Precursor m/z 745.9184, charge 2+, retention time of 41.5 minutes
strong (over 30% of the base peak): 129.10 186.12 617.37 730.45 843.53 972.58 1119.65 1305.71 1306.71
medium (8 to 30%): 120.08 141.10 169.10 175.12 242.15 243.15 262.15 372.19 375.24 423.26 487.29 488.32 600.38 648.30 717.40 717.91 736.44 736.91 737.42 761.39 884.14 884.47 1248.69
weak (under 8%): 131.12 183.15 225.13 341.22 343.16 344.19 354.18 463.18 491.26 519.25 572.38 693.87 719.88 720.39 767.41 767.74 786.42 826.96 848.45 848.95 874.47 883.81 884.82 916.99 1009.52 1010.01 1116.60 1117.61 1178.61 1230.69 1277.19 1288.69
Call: GKGEFELLELLSR
Posterior probability: 0.75
Other possibilities: nothing close
Peaks accounted for:
F immonium: 120.08
b2-NH3: 169.10
y1: 175.12
b2: 186.12
b3-H2O: 225.13
b3: 243.15
y2: 262.15
a4: 344.19
b4-H2O: 354.18
b4: 372.19
y3: 375.24
internal GEFE: 463.18
y4: 488.32
a5: 491.26
b5: 519.25
y5: 617.37
b6: 648.30
y12^2+: 717.40
y6: 730.45
precursor-H2O^2+: 736.91
b7: 761.39
y7: 843.53
b8: 874.47
y8: 972.58
b10: 1116.60
y9: 1119.65
y10-H2O: 1230.69
y10: 1248.69
y11-NH3: 1288.69
y11: 1305.71
y11 isotope: 1306.71

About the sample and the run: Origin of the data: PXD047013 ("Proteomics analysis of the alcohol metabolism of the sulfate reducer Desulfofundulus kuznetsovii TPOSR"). Origin (species): Desulfofundulus sp. TPOSR. Experimental condition: strain: TPOSR (DSM 110707); genome: GCF_011393055.1; material: cells; treatment: lactate (20 mM) as electron donor; time: mid-exponential phase. The proteins had been digested by trypsin. Spectra were acquired by HCD fragmentation; the instrument was Orbitrap Exploris 480.